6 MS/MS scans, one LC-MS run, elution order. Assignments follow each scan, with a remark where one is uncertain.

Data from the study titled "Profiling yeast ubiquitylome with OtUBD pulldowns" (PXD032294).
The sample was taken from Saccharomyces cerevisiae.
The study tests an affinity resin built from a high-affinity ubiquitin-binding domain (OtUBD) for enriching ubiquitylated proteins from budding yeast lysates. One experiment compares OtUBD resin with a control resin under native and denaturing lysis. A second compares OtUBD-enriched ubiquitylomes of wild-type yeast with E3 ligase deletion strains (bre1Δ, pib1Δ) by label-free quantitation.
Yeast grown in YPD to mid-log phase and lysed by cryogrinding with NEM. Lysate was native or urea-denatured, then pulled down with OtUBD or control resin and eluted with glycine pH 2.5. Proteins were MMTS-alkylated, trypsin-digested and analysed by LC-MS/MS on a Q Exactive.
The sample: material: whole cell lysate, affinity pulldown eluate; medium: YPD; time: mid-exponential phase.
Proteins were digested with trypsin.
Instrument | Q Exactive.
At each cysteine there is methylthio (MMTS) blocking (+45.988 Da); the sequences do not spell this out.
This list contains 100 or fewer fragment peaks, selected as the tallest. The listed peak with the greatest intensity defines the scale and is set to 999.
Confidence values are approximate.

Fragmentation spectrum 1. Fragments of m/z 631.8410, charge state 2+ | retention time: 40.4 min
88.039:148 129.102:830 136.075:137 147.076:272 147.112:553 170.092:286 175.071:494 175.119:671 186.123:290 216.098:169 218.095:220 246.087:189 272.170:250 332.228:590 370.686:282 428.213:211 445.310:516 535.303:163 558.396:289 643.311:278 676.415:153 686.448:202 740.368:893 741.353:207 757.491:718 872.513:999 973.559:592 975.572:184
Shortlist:
1. SSNTDAQLLGKK via the M+1 peak - 0.99
Residues whose order the peaks leave open: G10-K11
Peak labels:
- y8, 872.513
- y1-H2O, 129.102
- y7, 757.491
- y9, 973.559
- y3, 332.228
- y1, 147.112
- y4, 445.310
- b2, 175.071
- int(GK), 186.123
- y5, 558.396
- a2, 147.076
- int(DAQL), 428.213
- y6, 686.448
- int(NT), 216.098
- y10-H2O++, 535.303
- imm D, 88.039

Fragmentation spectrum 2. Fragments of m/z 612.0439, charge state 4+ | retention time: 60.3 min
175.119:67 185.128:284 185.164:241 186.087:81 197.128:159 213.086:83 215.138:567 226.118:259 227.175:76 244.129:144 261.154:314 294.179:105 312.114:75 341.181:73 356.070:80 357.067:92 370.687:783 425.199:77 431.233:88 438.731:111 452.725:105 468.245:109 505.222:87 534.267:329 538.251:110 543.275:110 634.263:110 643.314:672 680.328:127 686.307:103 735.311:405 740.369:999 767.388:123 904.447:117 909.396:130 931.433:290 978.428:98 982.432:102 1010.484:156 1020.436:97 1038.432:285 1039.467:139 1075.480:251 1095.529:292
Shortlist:
1. EIKDLEGHYVNAPDKTEDENK via the M+1 peak - 0.85
Residues whose order the peaks leave open: E1-Y9, V10-A12, D14-K15, D18-E19, N20-K21
Peak labels:
- a2, 215.138
- y6, 735.311
- b9-H2O++, 534.267
- y2, 261.154
- y9, 1075.480
- y2-NH3, 244.129
- y12++, 680.328
- b7-H2O, 767.388
- b8-H2O, 904.447
- y9++, 538.251
- y5, 634.263
- b4-H2O, 468.245
- b8-H2O++, 452.725
- y8, 978.428
- y4, 505.222
- int(PDK), 341.181

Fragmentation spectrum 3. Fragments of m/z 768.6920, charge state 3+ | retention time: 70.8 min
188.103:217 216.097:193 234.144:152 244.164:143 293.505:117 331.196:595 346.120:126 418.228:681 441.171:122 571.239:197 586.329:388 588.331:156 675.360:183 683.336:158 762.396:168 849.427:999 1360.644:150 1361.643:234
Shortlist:
1. NTN[+0.9840]GISLDQPNDNASSSAVSPSK - 0.80
Peak labels:
- y9, 849.427
- y4, 418.228
- y3, 331.196
- a2, 188.103
- b6-NH3, 571.239
- b2, 216.097
- y7, 675.360
- y8, 762.396
- b7-H2O, 683.336
- y6, 588.331
- y2, 234.144
- int(PNDN), 441.171

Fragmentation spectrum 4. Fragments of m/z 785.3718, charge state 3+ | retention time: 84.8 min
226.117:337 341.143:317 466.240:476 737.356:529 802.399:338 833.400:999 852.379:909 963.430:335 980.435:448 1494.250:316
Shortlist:
1. KATNTSETPQDSLQDGVDGFSR via the M+1 peak - 0.60
Peak labels:
- b8, 833.400
- y8, 852.379
- y7, 737.356
- y4, 466.240
- y9, 980.435
- int(PQ), 226.117
- y9-NH3, 963.430
- int(PQD), 341.143

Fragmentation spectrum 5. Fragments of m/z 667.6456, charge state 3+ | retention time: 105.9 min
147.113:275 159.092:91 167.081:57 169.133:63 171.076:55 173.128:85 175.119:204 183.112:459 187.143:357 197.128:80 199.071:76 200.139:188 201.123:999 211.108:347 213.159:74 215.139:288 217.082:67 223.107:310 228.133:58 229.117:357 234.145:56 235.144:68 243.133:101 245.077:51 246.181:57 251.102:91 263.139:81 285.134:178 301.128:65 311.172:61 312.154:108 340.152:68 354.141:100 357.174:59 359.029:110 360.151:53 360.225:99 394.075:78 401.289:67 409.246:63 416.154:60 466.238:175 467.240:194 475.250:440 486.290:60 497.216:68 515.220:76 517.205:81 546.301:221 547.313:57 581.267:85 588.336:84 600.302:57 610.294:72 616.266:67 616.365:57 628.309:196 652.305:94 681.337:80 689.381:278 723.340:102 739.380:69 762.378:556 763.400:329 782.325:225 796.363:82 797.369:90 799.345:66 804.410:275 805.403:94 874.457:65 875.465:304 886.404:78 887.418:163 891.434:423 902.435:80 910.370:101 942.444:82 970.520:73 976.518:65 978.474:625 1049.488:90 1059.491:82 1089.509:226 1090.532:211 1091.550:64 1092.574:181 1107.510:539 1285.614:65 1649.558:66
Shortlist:
1. KFDECIQNTITDHYVK via the M+1 peak - 0.65
2. KFDECIQN[+0.9840]TITDHYVK - 0.30
Peak labels, taking the likeliest candidate:
- y6, 762.378
- y7, 875.465
- y1, 147.113
- b6, 782.325
- y4, 546.301
- y9, 1090.532
- b7, 910.370
- b13++, 796.363
- y8, 976.518
- y3, 409.246
- y2, 246.181

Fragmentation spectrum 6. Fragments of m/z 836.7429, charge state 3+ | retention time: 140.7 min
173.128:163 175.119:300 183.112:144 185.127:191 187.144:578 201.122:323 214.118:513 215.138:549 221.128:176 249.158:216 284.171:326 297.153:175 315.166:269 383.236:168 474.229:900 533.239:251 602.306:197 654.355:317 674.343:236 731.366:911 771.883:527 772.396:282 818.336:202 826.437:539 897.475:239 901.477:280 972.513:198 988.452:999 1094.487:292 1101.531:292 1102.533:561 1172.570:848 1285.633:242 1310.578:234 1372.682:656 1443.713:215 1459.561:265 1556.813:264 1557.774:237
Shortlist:
1. GGVTSSSM[+15.9949]EVLASLALNDNDFVHK via the M+1 peak - 0.90
Residues whose order the peaks leave open: G1-V3, S5-V10, N17-F21, H23-K24
Peak labels:
- y8, 988.452
- y10, 1172.570
- y12, 1372.682
- y9 iso1, 1102.533
- b3, 214.118
- y2, 284.171
- y9, 1101.531
- b4, 315.166
- y14, 1556.813
- y11, 1285.633
- y13, 1443.713
- b4-H2O, 297.153
- y3, 383.236